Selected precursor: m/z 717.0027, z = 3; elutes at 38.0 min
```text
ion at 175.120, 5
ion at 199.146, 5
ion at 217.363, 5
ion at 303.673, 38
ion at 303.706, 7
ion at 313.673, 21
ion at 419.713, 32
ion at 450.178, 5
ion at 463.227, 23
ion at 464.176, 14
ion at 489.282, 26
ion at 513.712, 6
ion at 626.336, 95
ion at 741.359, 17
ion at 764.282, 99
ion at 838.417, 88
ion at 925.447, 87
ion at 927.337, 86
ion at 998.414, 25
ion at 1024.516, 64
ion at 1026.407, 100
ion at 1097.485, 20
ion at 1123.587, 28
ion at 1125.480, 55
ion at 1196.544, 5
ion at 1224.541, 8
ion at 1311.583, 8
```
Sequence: RGMC(+57.02)GSDYVVVSPDHGGVTR (prob. 99%)
Formula: C88H141N29O30S2
Error: +1.0 ppm
Explained intensity: 94%
Bond coverage: 10 of 19
Organism: Streptococcus mutans
Neutral mass: 2147.986 Da
Stretches of unproven order: R1-D7, G16-T19
Fragment ions: 175.120 is y1+ | 199.146 is internal-VV | 313.673 is y6++ | 419.713 is y8++ | 463.227 is y9++ | 464.176 is b8++ | 489.282 is y5+ | 513.712 is b9++ | 626.336 is y6+ | 741.359 is y7+ | 764.282 is b7+ | 838.417 is y8+ | 925.447 is y9+ | 927.337 is b8+ | 998.414 is a9+ | 1024.516 is y10+ | 1026.407 is b9+ | 1097.485 is a10+ | 1123.587 is y11+ | 1125.480 is b10+ | 1224.541 is b11+ | 1311.583 is b12+

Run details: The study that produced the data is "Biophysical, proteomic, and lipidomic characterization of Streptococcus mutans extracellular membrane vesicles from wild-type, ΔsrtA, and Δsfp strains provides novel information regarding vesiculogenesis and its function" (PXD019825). This sample is of Streptococcus mutans serotype C origin. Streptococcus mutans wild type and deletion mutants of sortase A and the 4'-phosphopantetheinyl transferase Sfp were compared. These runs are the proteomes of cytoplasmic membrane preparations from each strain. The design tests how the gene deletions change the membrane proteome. The sample: material: cytoplasmic membrane; medium: Terleckyj defined medium; genotype: wild type. Protease for the digest: trypsin. Instrument used: Q Exactive HF.